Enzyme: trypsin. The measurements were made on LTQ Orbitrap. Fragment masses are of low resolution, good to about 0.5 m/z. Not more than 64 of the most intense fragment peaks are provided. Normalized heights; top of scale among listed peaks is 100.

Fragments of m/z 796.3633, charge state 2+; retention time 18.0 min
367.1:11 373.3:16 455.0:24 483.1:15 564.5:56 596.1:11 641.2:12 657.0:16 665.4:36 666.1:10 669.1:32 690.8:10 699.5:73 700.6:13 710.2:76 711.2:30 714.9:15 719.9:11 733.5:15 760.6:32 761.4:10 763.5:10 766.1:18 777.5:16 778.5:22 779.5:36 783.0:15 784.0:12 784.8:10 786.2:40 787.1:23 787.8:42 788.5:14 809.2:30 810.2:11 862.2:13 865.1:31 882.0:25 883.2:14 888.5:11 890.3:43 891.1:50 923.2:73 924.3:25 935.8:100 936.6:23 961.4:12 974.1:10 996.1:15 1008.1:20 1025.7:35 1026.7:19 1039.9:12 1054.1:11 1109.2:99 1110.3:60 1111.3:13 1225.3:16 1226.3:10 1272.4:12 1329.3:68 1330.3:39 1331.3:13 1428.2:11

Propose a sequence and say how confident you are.
YVGYWNVNNDGYK, probability 0.99

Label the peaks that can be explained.
367.1 is y3, 455.0 is a4, 483.1 is b4, 596.1 is y5, 641.2 is a5, 665.4 is y11++, 669.1 is b5, 710.2 is y6, 711.2 is y6 iso1, 714.9 is y12++, 766.1 is b6-NH3, 783.0 is b6, 809.2 is y7, 810.2 is y7 iso1, 923.2 is y8, 924.3 is y8 iso1, 1109.2 is y9, 1225.3 is b10, 1226.3 is b10 iso1, 1272.4 is y10, 1329.3 is y11, 1330.3 is y11 iso1, 1428.2 is y12 or b12-NH3

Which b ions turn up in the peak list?
b4, b5, b6 and b10.

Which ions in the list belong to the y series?
y3, y5, y6, y7, y8, y9, y10, y11 and y12.

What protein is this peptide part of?
ABC transporter substrate-binding protein (GJQ57_21355, A0A7X2HR80, Ralstonia pickettii), residues 287 to 299; it is shared, with other genes numbering 2.

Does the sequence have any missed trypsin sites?
No missed cleavages.